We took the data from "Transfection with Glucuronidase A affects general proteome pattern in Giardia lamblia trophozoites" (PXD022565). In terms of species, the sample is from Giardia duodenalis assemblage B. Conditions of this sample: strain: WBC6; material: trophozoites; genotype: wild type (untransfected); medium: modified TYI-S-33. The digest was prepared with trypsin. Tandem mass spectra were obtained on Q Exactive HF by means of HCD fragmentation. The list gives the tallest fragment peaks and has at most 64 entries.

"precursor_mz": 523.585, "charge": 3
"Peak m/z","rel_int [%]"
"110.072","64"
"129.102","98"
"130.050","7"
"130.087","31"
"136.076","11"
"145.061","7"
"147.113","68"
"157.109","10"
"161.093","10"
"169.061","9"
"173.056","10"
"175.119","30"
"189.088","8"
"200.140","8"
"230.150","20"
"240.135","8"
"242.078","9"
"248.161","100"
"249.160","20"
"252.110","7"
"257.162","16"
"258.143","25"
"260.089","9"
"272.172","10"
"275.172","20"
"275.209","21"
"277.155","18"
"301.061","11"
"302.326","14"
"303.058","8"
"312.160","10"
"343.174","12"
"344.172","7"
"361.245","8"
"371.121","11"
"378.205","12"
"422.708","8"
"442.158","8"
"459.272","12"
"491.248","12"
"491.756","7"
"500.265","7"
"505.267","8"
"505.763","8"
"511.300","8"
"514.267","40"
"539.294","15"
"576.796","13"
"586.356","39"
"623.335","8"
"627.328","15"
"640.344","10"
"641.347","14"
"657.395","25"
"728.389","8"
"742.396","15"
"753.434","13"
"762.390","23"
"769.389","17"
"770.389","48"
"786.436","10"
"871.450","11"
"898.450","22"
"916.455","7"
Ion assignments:
175.12	y(1)
500.27	y(4)
576.80	y(10)++
627.33	y(11)++
157.11	y(1)-H2O
169.06	b(2)-H2O
110.07	imm(H)
Call: EGETSRPPSQTHSR
Conf.: 90%
Next best: none found
Modified residues: none | Molecular formula: C62H101N23O25 | Calculated monoisotopic mass: 1567.7339 Da | Matched intensity: 13% | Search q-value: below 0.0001
Likely interfering peptide: RGEPVTEQK [z=2] - y(1) 147.11, y(2) 275.17, b(3) 343.17, b(5) 539.29, b(6) 640.34, b(7) 769.39